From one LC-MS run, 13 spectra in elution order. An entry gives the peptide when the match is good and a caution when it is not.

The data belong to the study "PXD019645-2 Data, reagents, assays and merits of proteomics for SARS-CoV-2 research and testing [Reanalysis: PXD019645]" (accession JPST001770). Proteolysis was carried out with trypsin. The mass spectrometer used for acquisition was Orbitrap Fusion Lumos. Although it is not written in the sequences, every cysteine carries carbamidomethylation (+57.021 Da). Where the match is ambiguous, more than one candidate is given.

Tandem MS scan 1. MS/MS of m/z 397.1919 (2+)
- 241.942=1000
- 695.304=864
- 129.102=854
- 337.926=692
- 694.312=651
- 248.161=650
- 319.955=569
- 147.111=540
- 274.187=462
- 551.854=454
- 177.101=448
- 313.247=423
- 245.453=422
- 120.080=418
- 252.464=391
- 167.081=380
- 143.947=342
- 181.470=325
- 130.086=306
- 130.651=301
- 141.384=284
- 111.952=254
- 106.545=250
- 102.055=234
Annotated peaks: nothing assigned
Likeliest peptide: no peptide assigned

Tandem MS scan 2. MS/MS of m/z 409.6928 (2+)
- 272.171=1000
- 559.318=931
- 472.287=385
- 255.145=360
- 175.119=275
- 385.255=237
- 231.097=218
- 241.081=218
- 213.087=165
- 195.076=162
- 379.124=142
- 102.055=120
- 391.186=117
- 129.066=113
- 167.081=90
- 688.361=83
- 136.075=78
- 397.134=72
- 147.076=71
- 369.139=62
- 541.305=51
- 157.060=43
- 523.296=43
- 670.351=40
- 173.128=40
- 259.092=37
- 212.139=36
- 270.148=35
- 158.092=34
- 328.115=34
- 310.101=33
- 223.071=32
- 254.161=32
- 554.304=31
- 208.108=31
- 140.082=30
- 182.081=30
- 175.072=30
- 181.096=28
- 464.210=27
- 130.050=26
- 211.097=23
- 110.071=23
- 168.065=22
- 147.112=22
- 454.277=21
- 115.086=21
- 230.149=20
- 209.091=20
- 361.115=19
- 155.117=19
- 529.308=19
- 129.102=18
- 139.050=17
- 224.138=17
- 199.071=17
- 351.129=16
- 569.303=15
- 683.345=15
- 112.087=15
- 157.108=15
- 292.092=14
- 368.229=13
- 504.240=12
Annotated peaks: nothing assigned
Likeliest peptide: not identified

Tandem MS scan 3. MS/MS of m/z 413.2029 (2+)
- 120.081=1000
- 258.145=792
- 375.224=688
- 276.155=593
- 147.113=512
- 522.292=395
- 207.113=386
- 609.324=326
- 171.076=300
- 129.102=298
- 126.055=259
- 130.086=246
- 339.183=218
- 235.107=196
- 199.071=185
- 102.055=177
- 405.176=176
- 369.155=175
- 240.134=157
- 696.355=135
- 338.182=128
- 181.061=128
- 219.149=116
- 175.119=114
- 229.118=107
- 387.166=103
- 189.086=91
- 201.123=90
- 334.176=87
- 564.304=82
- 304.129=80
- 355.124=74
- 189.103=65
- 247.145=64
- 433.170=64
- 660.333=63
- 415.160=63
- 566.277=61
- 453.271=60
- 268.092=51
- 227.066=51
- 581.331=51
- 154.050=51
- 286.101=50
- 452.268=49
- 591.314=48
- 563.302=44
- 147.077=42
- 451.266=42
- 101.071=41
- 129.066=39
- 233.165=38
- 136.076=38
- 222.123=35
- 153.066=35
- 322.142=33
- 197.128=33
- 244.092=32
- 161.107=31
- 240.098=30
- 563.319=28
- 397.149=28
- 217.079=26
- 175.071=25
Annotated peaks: 147.11 is y1, 276.16 is y2, 375.22 is y3, 522.29 is y4, 609.32 is y5, 696.36 is y6, 217.08 is b2, 129.10 is y1-H2O, 130.09 is y1-NH3, 258.15 is y2-H2O, 591.31 is y5-H2O, 199.07 is b2-H2O, 286.10 is b3-H2O, 433.17 is b4-H2O, 102.06 is a1, 189.09 is a2, 147.08 is internal SS-CO, 175.07 is internal SS, 201.12 is internal VE-CO, 207.11 is internal SF-CO, 219.15 is internal FV-CO, 229.12 is internal VE, 235.11 is internal SF, 247.15 is internal FV, 304.13 is internal SSF-H2O, 322.14 is internal SSF, 334.18 is internal SFV, 120.08 is immonium F
Likeliest peptide: ESSFVEK
How sure: fairly confident
Alternatives: -
Monoisotopic mass: 824.3916 Da
Bonds covered: 6 of 6

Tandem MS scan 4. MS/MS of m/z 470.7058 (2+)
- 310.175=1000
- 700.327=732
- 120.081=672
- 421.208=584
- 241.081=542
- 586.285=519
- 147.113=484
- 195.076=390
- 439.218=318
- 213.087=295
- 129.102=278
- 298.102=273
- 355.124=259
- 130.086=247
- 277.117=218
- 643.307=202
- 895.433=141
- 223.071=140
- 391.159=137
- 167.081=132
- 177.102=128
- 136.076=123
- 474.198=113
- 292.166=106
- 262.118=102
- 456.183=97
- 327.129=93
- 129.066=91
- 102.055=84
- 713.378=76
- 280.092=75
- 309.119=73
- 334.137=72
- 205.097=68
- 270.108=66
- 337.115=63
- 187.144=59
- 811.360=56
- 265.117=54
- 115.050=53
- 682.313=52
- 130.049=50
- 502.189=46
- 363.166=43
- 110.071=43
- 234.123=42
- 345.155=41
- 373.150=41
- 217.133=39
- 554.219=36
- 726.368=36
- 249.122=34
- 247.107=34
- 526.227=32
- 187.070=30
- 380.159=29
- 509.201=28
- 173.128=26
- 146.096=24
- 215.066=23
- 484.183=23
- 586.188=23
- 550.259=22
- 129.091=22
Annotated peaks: nothing assigned
Likeliest peptide: no confident match

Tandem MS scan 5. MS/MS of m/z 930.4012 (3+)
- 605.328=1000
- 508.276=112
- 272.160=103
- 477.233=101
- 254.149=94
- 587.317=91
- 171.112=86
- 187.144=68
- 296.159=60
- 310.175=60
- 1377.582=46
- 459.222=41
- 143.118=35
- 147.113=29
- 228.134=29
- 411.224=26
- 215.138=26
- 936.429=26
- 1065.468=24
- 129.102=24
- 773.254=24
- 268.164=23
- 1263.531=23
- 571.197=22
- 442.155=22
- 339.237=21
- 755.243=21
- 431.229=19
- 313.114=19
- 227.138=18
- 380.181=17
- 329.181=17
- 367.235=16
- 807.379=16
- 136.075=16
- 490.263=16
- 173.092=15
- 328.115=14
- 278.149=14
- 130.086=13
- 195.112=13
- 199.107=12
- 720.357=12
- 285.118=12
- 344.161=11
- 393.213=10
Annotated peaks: nothing assigned
Likeliest peptide: no confident match

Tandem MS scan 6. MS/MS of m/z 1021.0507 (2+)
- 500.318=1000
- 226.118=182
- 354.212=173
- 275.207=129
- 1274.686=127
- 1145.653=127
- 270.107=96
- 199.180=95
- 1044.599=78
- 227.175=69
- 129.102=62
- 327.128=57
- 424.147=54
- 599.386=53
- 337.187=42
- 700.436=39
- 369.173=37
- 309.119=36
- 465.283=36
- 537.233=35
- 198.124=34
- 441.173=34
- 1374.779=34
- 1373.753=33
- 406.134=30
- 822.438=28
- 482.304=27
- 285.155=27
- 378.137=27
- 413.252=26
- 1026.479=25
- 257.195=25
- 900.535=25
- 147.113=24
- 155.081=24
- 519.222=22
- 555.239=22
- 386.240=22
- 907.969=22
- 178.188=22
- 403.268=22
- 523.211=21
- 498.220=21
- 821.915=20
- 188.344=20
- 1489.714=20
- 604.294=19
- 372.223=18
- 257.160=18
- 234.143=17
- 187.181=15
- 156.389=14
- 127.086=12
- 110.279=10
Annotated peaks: nothing assigned
Likeliest peptide: none found

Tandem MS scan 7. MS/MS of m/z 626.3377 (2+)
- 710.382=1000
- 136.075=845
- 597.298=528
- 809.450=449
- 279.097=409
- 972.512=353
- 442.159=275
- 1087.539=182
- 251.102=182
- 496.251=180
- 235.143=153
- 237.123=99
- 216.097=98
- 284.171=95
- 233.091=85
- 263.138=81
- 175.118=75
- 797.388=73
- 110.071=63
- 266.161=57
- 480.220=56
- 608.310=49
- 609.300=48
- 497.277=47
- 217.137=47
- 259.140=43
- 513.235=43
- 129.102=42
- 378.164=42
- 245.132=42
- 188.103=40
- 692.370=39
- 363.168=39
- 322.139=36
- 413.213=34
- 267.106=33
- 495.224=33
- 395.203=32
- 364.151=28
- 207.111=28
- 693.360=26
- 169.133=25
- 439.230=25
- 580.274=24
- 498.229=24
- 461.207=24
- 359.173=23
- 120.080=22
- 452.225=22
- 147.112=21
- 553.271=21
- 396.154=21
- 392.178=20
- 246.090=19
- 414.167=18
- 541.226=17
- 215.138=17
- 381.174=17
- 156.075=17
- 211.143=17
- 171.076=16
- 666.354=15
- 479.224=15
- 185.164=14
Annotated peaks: nothing assigned
Likeliest peptide: not identified

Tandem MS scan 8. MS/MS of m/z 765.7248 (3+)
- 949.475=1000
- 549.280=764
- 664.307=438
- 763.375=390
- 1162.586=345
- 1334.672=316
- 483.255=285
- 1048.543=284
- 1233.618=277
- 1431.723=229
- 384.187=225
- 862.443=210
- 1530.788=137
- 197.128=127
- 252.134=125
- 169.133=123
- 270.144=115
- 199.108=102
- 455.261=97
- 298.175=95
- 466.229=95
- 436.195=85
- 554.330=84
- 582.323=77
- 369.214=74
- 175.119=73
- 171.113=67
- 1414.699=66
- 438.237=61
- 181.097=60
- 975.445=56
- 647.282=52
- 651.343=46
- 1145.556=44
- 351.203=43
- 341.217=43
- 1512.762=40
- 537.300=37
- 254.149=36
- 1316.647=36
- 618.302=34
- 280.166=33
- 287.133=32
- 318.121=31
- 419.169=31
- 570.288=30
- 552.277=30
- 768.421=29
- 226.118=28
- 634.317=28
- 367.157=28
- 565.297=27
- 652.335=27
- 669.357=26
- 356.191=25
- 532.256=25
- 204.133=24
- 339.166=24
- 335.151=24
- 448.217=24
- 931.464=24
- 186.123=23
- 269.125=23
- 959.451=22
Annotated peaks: nothing assigned
Likeliest peptide: not identified

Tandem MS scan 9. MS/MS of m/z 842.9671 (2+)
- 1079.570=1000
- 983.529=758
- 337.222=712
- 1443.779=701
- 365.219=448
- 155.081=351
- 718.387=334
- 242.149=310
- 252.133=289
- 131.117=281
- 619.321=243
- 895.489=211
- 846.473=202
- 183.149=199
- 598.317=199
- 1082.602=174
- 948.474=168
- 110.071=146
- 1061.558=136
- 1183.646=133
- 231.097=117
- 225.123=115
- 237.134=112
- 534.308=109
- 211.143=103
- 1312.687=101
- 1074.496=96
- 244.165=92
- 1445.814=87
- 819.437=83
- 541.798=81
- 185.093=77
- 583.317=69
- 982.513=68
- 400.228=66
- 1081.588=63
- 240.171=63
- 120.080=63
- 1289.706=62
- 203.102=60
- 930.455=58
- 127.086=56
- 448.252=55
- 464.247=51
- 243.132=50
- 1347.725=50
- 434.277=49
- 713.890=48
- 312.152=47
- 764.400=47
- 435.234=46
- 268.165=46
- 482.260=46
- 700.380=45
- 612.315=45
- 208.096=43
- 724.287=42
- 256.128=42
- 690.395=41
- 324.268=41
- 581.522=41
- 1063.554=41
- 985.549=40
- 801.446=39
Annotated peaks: 598.32 is y5, 895.49 is y8, 982.51 is y9, 1079.57 is y10, 1289.71 is y12, 1443.78 is y14, 242.15 is b2, 243.13 is y2-H2O, 1061.56 is y10-H2O, 225.12 is b2-NH3, 252.13 is internal PGP, 268.17 is internal GPL, 365.22 is internal PGPL, 435.23 is internal PTVH, 482.26 is internal PSPTV, 619.32 is internal PSPTVH, 110.07 is immonium H
Likeliest peptide: LQPGPLPSPTVHVTEL
How sure: fairly confident
Alternatives: -
Monoisotopic mass: 1683.9196 Da
Bonds covered: 6 of 15

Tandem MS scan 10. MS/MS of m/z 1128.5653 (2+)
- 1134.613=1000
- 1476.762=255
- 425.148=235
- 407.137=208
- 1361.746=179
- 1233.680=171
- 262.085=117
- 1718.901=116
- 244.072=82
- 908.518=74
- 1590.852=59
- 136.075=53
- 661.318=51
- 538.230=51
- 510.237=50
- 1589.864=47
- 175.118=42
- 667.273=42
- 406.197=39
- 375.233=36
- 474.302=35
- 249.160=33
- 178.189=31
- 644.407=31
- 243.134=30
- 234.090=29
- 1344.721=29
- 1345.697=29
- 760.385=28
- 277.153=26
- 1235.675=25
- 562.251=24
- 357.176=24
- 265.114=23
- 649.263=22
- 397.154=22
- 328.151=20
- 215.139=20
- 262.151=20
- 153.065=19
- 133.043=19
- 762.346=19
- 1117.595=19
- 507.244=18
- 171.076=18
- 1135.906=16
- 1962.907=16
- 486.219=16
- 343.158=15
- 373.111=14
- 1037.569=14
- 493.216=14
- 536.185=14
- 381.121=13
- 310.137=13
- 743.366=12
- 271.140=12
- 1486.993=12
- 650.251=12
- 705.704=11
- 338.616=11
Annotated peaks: nothing assigned
Likeliest peptide: unidentified

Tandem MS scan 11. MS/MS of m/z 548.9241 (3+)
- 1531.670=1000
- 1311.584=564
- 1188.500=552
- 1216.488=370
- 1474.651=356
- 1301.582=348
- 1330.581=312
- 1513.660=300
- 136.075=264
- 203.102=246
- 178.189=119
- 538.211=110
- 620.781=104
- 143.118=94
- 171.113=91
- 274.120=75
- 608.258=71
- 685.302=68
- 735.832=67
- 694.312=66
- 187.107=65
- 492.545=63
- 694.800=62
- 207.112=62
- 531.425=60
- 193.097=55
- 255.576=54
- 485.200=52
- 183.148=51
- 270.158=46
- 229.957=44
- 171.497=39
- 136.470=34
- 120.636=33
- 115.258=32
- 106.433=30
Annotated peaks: nothing assigned
Likeliest peptide: no confident match

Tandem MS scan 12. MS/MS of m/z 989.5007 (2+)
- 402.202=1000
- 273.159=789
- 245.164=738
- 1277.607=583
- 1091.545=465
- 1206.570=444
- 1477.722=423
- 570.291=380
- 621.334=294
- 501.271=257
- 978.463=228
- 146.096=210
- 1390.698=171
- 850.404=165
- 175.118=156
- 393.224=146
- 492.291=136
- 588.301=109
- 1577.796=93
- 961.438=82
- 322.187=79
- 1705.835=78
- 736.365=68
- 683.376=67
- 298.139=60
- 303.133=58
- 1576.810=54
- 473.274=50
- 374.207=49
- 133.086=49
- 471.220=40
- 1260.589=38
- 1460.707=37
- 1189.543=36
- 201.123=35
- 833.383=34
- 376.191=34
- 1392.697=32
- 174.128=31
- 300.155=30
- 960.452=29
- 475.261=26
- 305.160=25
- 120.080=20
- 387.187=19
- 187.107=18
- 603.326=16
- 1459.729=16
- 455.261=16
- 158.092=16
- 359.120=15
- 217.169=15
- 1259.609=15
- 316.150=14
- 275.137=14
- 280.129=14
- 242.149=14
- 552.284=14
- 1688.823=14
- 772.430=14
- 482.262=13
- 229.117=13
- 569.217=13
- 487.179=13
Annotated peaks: nothing assigned
Likeliest peptide: none found

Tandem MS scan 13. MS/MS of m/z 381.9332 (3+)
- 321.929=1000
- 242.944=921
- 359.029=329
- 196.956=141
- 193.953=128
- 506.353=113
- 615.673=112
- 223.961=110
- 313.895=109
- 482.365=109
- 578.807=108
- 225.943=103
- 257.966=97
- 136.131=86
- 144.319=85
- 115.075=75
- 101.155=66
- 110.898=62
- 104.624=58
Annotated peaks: nothing assigned
Likeliest peptide: unassigned